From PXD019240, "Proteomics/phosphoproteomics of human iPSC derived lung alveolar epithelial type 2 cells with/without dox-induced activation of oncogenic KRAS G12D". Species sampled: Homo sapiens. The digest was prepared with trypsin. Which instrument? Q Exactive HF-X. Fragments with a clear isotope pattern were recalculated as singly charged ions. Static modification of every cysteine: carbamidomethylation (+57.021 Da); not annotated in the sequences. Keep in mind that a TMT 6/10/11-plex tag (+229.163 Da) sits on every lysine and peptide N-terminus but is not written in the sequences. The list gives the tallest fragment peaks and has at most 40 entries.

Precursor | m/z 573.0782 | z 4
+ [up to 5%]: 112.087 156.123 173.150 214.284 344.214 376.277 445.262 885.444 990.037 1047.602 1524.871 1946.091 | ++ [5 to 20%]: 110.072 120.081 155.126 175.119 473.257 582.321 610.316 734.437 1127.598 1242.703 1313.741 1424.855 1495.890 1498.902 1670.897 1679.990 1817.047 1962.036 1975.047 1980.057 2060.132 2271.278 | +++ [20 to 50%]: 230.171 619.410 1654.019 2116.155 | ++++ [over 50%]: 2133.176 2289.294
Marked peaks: {"2289.294": "prec", "230.171": "whole tag", "619.410": "y3", "610.316": "b3", "175.119": "y1", "110.072": "immonium H", "473.257": "b2", "1670.897": "b10", "1679.990": "y10", "1313.741": "b7", "1817.047": "y11", "582.321": "a3", "1242.703": "b6", "734.437": "y4", "120.081": "immonium F", "344.214": "b1", "885.444": "b5", "1047.602": "y7", "445.262": "a2", "1946.091": "y12", "112.087": "immonium R-NH3"}
Proposed peptide: NEHFQKAIEDKSR [very strong]
Mods: only the fixed ones
Molecular formula: C92[13C]12H168N25[15N]3O29
Monoisotopic mass: 2288.2846 Da
Error: -0.4 ppm
Cleavages seen: 9 of 12
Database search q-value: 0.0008
Organism: Homo sapiens
Neutral mass: 2288.284 Da
Order not shown by the fragments: F4-Q5, I8-E9, K11-S12